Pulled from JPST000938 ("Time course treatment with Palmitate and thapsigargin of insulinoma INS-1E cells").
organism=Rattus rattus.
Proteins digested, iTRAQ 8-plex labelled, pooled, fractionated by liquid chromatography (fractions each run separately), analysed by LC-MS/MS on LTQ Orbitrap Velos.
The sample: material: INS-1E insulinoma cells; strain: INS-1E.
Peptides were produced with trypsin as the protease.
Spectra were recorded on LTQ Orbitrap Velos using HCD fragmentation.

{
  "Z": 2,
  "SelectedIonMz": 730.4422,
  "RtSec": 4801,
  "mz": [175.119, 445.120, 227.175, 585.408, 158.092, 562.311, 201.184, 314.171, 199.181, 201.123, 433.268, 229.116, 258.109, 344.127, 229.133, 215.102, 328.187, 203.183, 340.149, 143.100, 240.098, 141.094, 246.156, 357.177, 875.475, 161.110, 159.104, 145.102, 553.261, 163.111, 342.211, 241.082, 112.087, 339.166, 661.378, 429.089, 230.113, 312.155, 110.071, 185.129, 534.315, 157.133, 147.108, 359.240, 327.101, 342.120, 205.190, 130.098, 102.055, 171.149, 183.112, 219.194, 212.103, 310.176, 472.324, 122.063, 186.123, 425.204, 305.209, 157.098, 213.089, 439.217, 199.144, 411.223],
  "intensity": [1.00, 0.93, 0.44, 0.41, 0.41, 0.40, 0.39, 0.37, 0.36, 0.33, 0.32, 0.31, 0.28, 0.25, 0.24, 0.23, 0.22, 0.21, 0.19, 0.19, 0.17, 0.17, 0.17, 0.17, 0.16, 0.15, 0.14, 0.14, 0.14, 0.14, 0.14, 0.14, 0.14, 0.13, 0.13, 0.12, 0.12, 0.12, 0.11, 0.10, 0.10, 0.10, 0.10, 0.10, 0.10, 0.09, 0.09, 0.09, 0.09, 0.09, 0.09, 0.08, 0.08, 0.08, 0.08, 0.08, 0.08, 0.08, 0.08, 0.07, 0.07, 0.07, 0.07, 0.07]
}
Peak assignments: 175.119 = y1, 246.156 = y2, 359.240 = y3, 472.324 = y4, 585.408 = y5, 433.268 = b1, 562.311 = b2, 661.378 = b3, 875.475 = b5, 158.092 = y1-17, 229.133 = y2-17, 342.211 = y3-17, 534.315 = a2, 310.176 = internal EVV-18, 314.171 = internal VVD, 328.187 = internal EVV, 102.055 = E immonium, 112.087 = R-17 immonium, 305.209 = cleaved tag
Hits: {"[+304.2054]-QEVVDLLLAR": "99%"}
Formula: C58[13C]7H114N17[15N]O19
Precursor error: -1.0 ppm
Intensity explained: 38%
Bonds covered: 8 of 9
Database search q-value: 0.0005
Observed mass: 1458.870 Da
Order taken from the database: V4-D5